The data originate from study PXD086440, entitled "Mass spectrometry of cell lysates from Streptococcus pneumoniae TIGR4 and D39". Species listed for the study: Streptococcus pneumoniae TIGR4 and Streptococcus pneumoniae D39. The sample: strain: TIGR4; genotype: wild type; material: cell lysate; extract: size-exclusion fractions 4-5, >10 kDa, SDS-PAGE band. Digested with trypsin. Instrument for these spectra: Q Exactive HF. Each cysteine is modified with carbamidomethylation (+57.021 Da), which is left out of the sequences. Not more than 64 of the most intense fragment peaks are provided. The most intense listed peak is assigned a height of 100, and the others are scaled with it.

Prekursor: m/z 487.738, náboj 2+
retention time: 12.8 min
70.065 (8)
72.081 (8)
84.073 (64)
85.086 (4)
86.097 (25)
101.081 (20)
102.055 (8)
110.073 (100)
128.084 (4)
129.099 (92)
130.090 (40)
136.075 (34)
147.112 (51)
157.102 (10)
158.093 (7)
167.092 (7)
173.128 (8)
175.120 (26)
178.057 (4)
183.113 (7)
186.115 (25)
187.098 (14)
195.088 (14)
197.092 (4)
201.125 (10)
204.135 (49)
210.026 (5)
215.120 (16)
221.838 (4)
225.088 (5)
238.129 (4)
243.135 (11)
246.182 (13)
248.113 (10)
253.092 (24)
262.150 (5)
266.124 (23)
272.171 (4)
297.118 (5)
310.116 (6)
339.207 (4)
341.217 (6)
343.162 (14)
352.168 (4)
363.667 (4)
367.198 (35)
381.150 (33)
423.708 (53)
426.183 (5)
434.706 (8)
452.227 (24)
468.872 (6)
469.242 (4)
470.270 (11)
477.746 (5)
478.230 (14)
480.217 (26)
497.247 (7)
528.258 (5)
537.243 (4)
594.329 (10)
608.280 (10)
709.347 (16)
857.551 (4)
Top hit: AGHDVQYGK (confident, 99%)
Molecular formula: C42H63N13O14
Protein: DNA-directed RNA polymerase subunit beta (rpoB, Q04IK6)
Protein's organism: Streptococcus pneumoniae
Precursor neutral mass: 973.461 Da
Order not shown by the fragments: none
Ion assignments:
70.065 (8) <?>
72.081 (8) <immonium V>
84.073 (64) <?>
85.086 (4) <?>
86.097 (25) <?>
101.081 (20) <?>
102.055 (8) <?>
110.073 (100) <immonium H>
128.084 (4) <?>
129.099 (92) <?>
130.090 (40) <?>
136.075 (34) <immonium Y>
147.112 (51) <y1>
157.102 (10) <?>
158.093 (7) <?>
167.092 (7) <internal GH-CO>
173.128 (8) <?>
175.120 (26) <?>
178.057 (4) <?>
183.113 (7) <?>
186.115 (25) <?>
187.098 (14) <?>
195.088 (14) <internal GH>
197.092 (4) <?>
201.125 (10) <?>
204.135 (49) <y2>
210.026 (5) <?>
215.120 (16) <?>
221.838 (4) <?>
225.088 (5) <?>
238.129 (4) <a3>
243.135 (11) <?>
246.182 (13) <?>
248.113 (10) <b3-H2O>
253.092 (24) <internal HD>
262.150 (5) <?>
266.124 (23) <b3>
272.171 (4) <?>
297.118 (5) <?>
310.116 (6) <internal GHD>
339.207 (4) <?>
341.217 (6) <?>
343.162 (14) <internal DVQ>
352.168 (4) <?>
363.667 (4) <?>
367.198 (35) <y3>
381.150 (33) <b4>
423.708 (53) <y7++>
426.183 (5) <?>
434.706 (8) <?>
452.227 (24) <y8++>
468.872 (6) <?>
469.242 (4) <?>
470.270 (11) <?>
477.746 (5) <?>
478.230 (14) <y4-NH3>
480.217 (26) <b5>
497.247 (7) <?>
528.258 (5) <?>
537.243 (4) <?>
594.329 (10) <y5>
608.280 (10) <b6>
709.347 (16) <y6>
857.551 (4) <?>